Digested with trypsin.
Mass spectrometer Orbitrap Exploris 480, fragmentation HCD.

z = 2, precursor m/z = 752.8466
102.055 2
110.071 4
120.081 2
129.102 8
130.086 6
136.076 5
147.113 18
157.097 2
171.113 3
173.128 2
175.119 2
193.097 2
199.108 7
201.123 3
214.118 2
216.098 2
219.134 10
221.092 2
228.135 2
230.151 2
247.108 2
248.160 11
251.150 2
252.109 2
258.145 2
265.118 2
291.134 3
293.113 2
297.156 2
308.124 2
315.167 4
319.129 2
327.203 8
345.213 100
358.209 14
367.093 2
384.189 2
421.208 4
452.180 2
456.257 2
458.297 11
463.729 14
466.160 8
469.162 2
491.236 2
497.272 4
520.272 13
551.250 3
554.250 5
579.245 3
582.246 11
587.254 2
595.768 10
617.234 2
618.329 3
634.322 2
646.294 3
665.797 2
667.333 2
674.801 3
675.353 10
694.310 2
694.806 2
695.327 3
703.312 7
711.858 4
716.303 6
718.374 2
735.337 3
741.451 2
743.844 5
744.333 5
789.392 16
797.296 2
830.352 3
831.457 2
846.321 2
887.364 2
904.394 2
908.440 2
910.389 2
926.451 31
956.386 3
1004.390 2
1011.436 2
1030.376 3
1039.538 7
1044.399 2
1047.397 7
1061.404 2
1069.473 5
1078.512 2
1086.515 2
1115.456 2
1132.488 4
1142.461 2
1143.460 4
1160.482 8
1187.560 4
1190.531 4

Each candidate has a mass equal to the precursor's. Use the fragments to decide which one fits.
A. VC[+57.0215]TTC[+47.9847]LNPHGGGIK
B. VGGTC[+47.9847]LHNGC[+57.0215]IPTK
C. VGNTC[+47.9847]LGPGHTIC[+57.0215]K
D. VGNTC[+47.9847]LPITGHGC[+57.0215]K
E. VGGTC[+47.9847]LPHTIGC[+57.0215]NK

B, VGGTC[+47.9847]LHNGC[+57.0215]IPTK. b and y ions with a match: 2 for A, 26 for B, 4 for C, 4 for D and 15 for E.

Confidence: 90%
Fragment assignments: 345.21 = y3, 926.45 = y8, 147.11 = y1, 789.39 = y7, 463.73 = y8(2+), 520.27 = y9(2+), 458.30 = y4, 248.16 = y2, 675.35 = y6, 595.77 = y10(2+), 466.16 = b5, 327.20 = y3-H2O, 1160.48 = b11, 129.10 = a2, 199.11 = PT internal, 703.31 = y13(2+), 1039.54 = y9, 1047.40 = b10, 130.09 = y1-NH3, 716.30 = b7, 743.84 = prec-H2O(2+), 744.33 = prec-NH3(2+), 315.17 = b4, 1132.49 = a11, 110.07 = imm(H), 1143.46 = b11-NH3, 1190.53 = y10, 646.29 = y11(2+), 551.25 = a6, 1030.38 = b10-NH3, 618.33 = y5, 674.80 = y12(2+), 171.11 = PT-CO internal, 579.25 = b6, 830.35 = b8, 230.15 = y2-H2O, 587.25 = y10-NH3(2+), 469.16 = HNGC[+57.0215] internal, 251.15 = LH internal, 887.36 = b9, 216.10 = GGT internal, 214.12 = b3, 908.44 = y8-H2O, 665.80 = y12-H2O(2+), 297.16 = b4-H2O, 157.10 = b2, 252.11 = HN internal, 694.81 = y13-NH3(2+), 367.09 = GGTC[+47.9847] internal, 694.31 = y13-H2O(2+)